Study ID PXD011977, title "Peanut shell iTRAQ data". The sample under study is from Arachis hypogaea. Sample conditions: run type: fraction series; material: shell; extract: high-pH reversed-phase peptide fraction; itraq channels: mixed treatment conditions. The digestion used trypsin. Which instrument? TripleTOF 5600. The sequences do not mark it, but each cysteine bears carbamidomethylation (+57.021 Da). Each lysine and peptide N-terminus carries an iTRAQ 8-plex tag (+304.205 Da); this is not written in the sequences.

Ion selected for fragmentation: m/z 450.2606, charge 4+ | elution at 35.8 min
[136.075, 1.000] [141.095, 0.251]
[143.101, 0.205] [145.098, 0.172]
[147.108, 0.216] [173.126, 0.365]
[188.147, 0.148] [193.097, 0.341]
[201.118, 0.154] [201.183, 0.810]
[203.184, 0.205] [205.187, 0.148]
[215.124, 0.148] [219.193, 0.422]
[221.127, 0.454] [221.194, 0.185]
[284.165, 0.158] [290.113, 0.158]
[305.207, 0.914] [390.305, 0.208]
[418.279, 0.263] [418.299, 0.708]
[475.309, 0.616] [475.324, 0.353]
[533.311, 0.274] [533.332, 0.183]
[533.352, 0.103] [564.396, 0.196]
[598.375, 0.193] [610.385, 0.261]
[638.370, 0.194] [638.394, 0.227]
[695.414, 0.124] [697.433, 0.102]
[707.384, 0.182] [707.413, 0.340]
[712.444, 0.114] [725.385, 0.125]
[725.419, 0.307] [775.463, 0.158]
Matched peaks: [(598.375, "y2+"), (712.444, "y3+"), (418.299, "b1+"), (475.324, "b2+"), (638.370, "b3+"), (725.419, "b4+"), (695.414, "y3-NH3+"), (707.413, "b4-H2O+"), (390.305, "a1+"), (610.385, "a3+"), (136.075, "Imm-Y")]
Best hit: LGYSITFNFK (prob. 99%)
Formula: C72[13C]14H132N18[15N]2O21
Error: -8.5 ppm
Intensity explained: 33%
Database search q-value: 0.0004
Neutral mass: 1797.013 Da
Order not shown by the fragments: I5-F7, F9-K10